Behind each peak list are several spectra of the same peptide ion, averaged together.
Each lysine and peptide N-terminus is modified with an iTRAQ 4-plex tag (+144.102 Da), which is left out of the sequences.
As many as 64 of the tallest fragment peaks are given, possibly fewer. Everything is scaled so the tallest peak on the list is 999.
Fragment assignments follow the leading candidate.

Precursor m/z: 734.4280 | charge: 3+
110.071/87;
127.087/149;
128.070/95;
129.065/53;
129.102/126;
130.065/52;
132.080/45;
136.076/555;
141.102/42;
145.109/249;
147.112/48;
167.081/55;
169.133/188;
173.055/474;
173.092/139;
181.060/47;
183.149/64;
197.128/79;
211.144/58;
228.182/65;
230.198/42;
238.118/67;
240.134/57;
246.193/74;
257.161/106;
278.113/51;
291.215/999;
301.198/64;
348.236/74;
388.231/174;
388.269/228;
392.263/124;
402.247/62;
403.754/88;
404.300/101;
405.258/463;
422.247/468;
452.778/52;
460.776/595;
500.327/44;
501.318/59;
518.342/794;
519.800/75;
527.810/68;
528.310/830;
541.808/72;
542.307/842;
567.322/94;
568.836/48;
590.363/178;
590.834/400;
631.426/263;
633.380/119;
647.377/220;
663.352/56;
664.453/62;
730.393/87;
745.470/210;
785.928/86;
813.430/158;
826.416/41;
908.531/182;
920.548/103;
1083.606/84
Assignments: 136.076 is imm Y | 145.109 is tag ion | 183.149 is int PI-CO | 211.144 is int PI | 230.198 is a1+ | 278.113 is int NY | 291.215 is y1+ | 388.231 is y2-NH3+ | 402.247 is int KE | 403.754 is b4++ | 405.258 is b2+ | 460.776 is b5++ | 500.327 is y3-H2O+ | 501.318 is y3-NH3+ | 518.342 is y3+ | 542.307 is b6++ | 590.834 is b7++ | 631.426 is y4+ | 647.377 is b8++ | 663.352 is int FKEN | 745.470 is y5+ | 785.928 is b10++ | 908.531 is y6+ | 920.548 is b5+ | 1083.606 is b6+
First choice: IFKENYPIYNILNK
Match confidence: secure
Modifications: only the fixed ones; Monoisotopic mass: 2200.2621 Da; Matched intensity: 57%; Bond coverage: 10 of 13; Residues whose order the peaks leave open: I1-F2, K3-E4, L12-N13

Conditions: Organism of origin: Plasmodium falciparum. Precursors were fragmented using HCD.